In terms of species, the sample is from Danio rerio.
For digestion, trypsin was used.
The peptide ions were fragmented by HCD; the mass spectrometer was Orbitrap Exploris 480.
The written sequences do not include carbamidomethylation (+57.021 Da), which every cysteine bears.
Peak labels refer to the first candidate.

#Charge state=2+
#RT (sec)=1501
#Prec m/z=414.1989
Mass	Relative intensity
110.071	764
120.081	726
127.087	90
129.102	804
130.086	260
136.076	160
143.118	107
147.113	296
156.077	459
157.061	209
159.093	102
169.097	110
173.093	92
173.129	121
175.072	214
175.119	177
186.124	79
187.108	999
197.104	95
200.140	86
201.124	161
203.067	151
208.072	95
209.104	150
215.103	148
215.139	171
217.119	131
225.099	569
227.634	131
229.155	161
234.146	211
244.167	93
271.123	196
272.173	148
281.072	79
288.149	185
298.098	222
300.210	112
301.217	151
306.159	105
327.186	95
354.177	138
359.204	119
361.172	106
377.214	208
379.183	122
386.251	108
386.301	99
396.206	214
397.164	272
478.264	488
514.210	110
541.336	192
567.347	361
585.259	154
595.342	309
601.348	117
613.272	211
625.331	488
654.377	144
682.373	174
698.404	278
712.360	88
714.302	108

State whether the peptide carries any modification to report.
No, none.

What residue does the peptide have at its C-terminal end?
R (arginine).

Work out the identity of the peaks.
175.119 = y1+; 377.214 = y3+; 478.264 = y4+; 625.331 = y5+; 203.067 = b2+; 359.204 = y3-H2O+; 175.072 = a2+; 120.081 = imm F

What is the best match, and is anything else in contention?
SDFTTTR
ID confidence: 0.90
Next best: none close

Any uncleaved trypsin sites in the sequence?
Count: 0.